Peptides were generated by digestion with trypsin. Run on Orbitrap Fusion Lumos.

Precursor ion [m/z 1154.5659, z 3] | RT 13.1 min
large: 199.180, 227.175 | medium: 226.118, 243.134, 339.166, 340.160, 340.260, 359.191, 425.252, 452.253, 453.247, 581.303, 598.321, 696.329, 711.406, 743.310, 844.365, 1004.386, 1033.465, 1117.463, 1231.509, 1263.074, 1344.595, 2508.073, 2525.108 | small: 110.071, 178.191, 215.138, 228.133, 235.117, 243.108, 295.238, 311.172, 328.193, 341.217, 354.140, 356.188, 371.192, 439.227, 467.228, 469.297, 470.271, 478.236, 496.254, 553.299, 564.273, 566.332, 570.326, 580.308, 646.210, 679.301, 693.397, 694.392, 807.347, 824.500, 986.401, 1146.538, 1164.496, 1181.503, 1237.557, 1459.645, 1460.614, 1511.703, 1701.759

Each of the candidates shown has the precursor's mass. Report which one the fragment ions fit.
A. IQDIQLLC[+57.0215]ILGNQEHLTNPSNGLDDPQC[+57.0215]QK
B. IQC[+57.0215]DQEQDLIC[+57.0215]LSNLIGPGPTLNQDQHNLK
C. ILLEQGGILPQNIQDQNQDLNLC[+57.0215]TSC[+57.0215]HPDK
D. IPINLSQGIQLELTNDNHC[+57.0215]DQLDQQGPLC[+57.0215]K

(C)
Matching the b and y ions to the spectrum gives 3 for A, 0 for B, 17 for C and 0 for D.

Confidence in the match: 99%
Peaks accounted for:
- 359.191: y3 +PDK
- 496.254: y4 +H
- 743.310: y6 +SC[+57.0215]
- 844.365: y7 +T
- 1004.386: y8 +C[+57.0215]
- 1117.463: y9 +L
- 1231.509: y10 +N
- 1344.595: y11 +L
- 1459.645: y12 +D
- 1701.759: y14 +NQ
- 2525.108: y21
- 1263.074: y21^2
- 227.175: b2 +IL
- 340.260: b3 +L
- 469.297: b4 +E
- 711.406: b7 +QGG
- 824.500: b8 +I
- 478.236: y4-H2O
- 986.401: y8-H2O
- 2508.073: y21-NH3
- 693.397: b7-H2O
- 199.180: a2
- 215.138: internal LE-CO
- 226.118: internal PQ
- 228.133: internal NI
- 235.117: internal HP
- 243.108: internal QN
- 243.134: internal LE
- 340.160: internal PQN
- 341.217: internal LNL
- 371.192: internal LEQ
- 453.247: internal LPQN
- 581.303: internal PQNIQ
- 696.329: internal PQNIQD
- 110.071: imm H